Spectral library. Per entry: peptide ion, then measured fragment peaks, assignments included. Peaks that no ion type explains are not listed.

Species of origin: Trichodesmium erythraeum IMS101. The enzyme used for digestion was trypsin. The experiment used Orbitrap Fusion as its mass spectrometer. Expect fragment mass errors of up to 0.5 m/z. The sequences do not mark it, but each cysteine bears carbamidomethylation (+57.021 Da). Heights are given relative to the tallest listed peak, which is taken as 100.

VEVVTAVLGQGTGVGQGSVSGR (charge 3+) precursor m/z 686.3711
175.05	7	y1
201.11	25	a2
229.10	50	b2
232.15	7	y2
319.14	15	y3
328.14	27	b3
399.15	7	a4
418.17	11	y4
500.20	11	a5
505.18	11	y5
562.19	42	y6
563.19	15	y6 M+1
581.20	13	b6-H2O
586.24	7	y13-H2O++
599.20	20	b6
690.29	13	y7
698.30	10	b7
747.30	100	y8
811.38	7	b8
846.37	13	y9
903.35	36	y10
904.37	18	y10 M+1
1004.44	8	y11
1061.45	25	y12
1246.51	10	y14
1247.56	8	y14 M+1
Match confidence: very high, 99%

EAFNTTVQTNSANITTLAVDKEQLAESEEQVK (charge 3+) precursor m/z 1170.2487
173.03	63	a2
201.04	65	b2
228.08	51	y2-H2O
444.15	44	b4-H2O
503.14	62	y4
545.13	84	b5-H2O
646.16	71	b6-H2O
711.29	46	y19+++
719.28	100	y6
848.30	75	y7
919.36	96	y8
920.31	64	y8 M+1
1032.47	47	y9
1159.01	42	y21++
1160.47	84	y10
1161.49	46	y10 M+1
1202.49	44	y22++
1259.47	76	y23++
1289.50	79	y11
1290.60	71	y11 M+1
1310.02	71	y24++
1417.60	48	y12
1532.56	65	y13
1533.56	53	y13 M+1
1631.69	66	y14
1632.67	65	y14 M+1
1702.71	49	y15
Match confidence: very high, 99%

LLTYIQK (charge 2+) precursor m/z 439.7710
136.18	12	immonium Y
147.14	14	y1
199.20	100	a2
227.21	20	b2
257.20	34	y2-H2O
275.15	48	y2
310.21	4	b3-H2O
328.14	3	b3
388.23	42	y3
389.20	11	y3 M+1
473.21	5	b4-H2O
491.22	2	b4
551.25	19	y4
552.26	9	y4 M+1
652.27	45	y5
653.28	25	y5 M+1
765.39	14	y6
Match confidence: very high, 99%

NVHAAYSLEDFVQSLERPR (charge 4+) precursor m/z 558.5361
379.55	12	y6++
422.52	36	b4
428.55	17	y3
443.53	41	y7++
493.50	60	b9++ or b5
540.47	11	y4-NH3
566.46	83	y9++
623.96	88	y10++
656.37	25	b6
657.38	13	b6 M+1
688.84	100	y11++
743.34	44	b7
744.31	21	b7 M+1
745.33	24	y12++
757.40	16	y6
788.85	10	y13++
838.35	12	b15++
Match confidence: very high, 99%

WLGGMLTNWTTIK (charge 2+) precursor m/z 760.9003
147.15	8	y1
260.23	7	y2
272.21	100	a2
283.16	14	b2-NH3
300.17	12	b2
357.16	6	b3
361.24	12	y3
414.18	4	b4
444.23	5	y4-H2O
462.31	19	y4
545.23	4	b5
648.33	16	y5
649.34	5	y5 M+1
856.37	4	b8-NH3
863.37	28	y7
864.36	9	y7 M+1
976.47	16	y8
977.45	6	y8 M+1
1107.48	6	y9
1164.49	7	y10
1204.52	5	y11-NH3
1221.54	54	y11
1222.53	30	y11 M+1
1334.59	9	y12
1335.59	5	y12 M+1
Match confidence: very high, 99%